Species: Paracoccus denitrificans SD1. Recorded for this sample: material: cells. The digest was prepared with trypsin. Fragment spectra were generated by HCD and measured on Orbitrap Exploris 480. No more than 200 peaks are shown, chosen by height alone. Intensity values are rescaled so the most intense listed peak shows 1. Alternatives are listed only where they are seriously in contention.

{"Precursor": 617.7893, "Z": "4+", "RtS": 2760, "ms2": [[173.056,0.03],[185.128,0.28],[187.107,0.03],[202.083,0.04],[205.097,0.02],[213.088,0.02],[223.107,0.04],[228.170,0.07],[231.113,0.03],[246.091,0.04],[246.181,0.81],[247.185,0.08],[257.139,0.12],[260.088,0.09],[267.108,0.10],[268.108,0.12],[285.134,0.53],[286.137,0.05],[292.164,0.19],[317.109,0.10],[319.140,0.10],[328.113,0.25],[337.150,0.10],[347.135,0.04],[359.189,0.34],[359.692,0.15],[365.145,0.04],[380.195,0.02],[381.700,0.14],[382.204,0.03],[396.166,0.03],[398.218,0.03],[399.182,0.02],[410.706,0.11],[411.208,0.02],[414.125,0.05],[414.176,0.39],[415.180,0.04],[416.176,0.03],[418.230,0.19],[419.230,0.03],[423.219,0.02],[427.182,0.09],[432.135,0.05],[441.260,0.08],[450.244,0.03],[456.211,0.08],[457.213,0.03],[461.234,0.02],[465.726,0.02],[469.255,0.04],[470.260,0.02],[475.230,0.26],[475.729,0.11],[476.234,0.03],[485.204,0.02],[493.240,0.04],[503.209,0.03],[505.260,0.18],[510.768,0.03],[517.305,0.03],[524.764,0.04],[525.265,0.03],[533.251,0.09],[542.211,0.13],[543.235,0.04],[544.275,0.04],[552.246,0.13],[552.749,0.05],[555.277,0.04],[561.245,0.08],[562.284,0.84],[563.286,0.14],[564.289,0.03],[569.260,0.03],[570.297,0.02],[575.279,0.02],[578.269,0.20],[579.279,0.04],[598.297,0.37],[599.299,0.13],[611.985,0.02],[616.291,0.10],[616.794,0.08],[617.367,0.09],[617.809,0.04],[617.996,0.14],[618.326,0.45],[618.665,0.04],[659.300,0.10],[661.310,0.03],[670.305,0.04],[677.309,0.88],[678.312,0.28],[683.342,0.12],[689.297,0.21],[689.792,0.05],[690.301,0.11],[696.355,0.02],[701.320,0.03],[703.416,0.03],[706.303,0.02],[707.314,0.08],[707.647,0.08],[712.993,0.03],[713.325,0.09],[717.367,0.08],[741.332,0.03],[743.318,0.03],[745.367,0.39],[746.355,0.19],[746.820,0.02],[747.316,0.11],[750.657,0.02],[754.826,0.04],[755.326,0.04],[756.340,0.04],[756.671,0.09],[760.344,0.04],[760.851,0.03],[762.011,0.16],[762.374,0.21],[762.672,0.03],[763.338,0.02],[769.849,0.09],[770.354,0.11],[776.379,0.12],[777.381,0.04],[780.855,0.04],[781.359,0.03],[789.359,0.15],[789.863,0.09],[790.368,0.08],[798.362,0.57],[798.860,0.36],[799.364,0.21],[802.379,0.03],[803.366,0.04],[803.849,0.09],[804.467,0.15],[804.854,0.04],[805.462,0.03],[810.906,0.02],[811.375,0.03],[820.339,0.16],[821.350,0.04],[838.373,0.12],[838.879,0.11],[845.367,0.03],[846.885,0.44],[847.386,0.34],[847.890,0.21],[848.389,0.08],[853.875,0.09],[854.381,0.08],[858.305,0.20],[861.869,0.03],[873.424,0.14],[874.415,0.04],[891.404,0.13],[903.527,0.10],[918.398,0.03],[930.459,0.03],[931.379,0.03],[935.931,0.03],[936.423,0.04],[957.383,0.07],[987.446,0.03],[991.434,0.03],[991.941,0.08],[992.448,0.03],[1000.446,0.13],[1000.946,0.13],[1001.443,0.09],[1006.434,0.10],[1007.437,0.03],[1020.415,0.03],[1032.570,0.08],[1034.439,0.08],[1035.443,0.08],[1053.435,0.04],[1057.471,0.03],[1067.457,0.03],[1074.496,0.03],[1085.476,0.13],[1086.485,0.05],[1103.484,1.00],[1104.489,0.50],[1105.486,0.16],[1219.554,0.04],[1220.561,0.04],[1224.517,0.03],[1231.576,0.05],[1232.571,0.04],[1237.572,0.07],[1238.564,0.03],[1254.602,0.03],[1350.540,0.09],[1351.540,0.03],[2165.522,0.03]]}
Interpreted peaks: internal DG 173.056, b2 185.128, internal GGS 202.083, internal PD 213.088, y2-H2O 228.170, y2 246.181, y2 13C 247.185, internal FH-CO 257.139, internal DGS 260.088, internal HE 267.108, internal FH 285.134, internal FH 13C 286.137, internal YK 292.164, internal DGSG 317.109, internal PDD 328.113, internal GGSY 365.145, internal FHE-H2O 396.166, internal IFH 398.218, internal FHE 414.176, internal FHE 13C 415.180, y4 418.230, y4 13C 419.230, internal PDDV 427.182, a4 441.260, internal KPDD 456.211, internal KPDD 13C 457.213, b8(2+) 465.726, b4 469.255, b4 13C 470.260, y5 505.260, internal PDDVD 542.211, y11-H2O(2+) 543.235, y6-H2O 544.275, y11(2+) 552.246, y11(2+) 13C 552.749, internal FHEF 561.245, y6 562.284, y6 13C 563.286, y6 13C2 564.289, b5 598.297, b5 13C 599.299, y7-H2O 659.300, y7 677.309, y7 13C 678.312, y20(3+) 712.993, a6 717.367, b6 745.367, y21(3+) 762.011, y15(2+) 769.849, y15(2+) 13C 770.354, y8 776.379, y8 13C 777.381, b14-NH3(2+) 780.855, b14-NH3(2+) 13C 781.359, y16(2+) 798.362, y16(2+) 13C 798.860, y16(2+) 13C2 799.364, b15-NH3(2+) 838.373, b15-NH3(2+) 13C 838.879, b15(2+) 846.885, b15(2+) 13C 847.386, b15(2+) 13C2 847.890, b15(2+) 13C3 848.389, y17-NH3(2+) 853.875, y17-NH3(2+) 13C 854.381, b7 873.424, y9 891.404, y18(2+) 935.931, y19-H2O(2+) 991.434, y19-NH3(2+) 991.941, y19-NH3(2+) 13C 992.448, y19(2+) 1000.446, y19(2+) 13C 1000.946, y19(2+) 13C2 1001.443, y10 1006.434, y10 13C 1007.437, b10-NH3 1057.471, b10 1074.496, y11-H2O 1085.476, y11-H2O 13C 1086.485, y11 1103.484, y11 13C 1104.489, y11 13C2 1105.486, b11-H2O 1219.554, b11-H2O 13C 1220.561, y12 1231.576, y12 13C 1232.571, b11 1237.572, b11 13C 1238.564
Peptide matches:
#1 AIFHEFQGGSYKPDDVDGSGDVK	99%
Molecular formula: C109H158N28O38
Calculated monoisotopic mass: 2467.1292 Da
Share of listed intensity explained: 65%
Bonds covered: 18 of 22
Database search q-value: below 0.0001
Organism: Paracoccus denitrificans
Order taken from the database: A1-I2, G9-S10, G20-D21, V22-K23